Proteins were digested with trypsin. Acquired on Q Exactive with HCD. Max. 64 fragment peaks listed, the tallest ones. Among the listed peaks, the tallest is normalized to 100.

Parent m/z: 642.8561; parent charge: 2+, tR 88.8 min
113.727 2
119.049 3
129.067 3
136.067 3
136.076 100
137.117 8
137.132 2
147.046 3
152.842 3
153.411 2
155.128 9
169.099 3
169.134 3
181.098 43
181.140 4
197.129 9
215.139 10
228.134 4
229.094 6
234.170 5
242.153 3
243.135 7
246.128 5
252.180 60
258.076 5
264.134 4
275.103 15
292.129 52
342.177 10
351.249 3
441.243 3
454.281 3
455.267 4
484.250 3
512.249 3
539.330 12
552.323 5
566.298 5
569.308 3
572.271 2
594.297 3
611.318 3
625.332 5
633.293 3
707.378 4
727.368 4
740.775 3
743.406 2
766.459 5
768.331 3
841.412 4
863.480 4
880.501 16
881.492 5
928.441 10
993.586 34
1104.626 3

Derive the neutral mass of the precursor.
1283.698 Da; that is (m/z − 1.00728) times 2.

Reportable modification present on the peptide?
Yes, as follows: a heavy SILAC label on K11.

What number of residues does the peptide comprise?
The peptide has 11 residues.

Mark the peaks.
y1 at 155.13, y2 at 252.18, y3 at 351.25, y5 at 539.33, y7 at 766.46, y8 at 880.50, y9 at 993.59, b2 at 292.13, y1-H2O at 137.12, y2-H2O at 234.17, y8-NH3 at 863.48, y10-NH3 at 1104.63, y10-H2O^2 at 552.32, b2-NH3 at 275.10, a2 at 264.13, int VP-CO at 169.13, int VP at 197.13, int IN at 228.13, int NN at 229.09, int QI at 242.15, int INN at 342.18, immonium Y at 136.08

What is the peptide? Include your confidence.
YQINNISTVPK[+8.0142]
Match probability: 0.99
Lower-ranked matches: none found

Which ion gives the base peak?
What appears at m/z 136.076 is immonium Y, namely the immonium ion of tyrosine.

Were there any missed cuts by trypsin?
Count: 0.

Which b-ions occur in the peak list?
b2.